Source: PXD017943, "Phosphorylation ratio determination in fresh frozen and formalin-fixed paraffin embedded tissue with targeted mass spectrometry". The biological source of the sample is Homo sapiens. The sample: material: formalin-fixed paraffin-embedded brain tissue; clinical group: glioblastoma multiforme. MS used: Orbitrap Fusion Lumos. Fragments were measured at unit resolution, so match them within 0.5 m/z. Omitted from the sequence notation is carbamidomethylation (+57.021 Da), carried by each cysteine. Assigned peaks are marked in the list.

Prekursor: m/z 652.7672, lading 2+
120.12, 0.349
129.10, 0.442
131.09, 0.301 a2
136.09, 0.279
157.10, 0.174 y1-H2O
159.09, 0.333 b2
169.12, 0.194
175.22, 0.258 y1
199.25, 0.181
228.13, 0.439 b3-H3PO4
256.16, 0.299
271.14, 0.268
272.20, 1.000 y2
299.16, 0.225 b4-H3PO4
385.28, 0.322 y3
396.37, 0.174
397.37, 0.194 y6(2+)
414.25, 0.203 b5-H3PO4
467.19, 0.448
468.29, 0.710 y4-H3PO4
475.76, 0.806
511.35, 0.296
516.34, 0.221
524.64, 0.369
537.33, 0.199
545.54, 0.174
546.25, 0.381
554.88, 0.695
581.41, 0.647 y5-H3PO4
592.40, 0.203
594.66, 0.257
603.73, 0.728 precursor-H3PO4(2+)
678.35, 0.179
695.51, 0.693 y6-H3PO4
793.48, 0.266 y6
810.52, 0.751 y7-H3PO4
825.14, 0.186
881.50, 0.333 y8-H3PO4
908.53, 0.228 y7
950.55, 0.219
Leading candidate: SAS(+79.97)ADNLT(+79.97)LPR
Reliability: 0.95
Other possibilities: S(+79.97)ASADNLT(+79.97)LPR, probability 0.05
The site of the modification is ambiguous.
Molecular formula: C47H83N15O24P2 | Source protein: Cyclin-Y (CCNY, Q8ND76) | Protein's organism: Homo sapiens | Order not fixed by the main ion series: S1-A2, S3-A4, N6-T8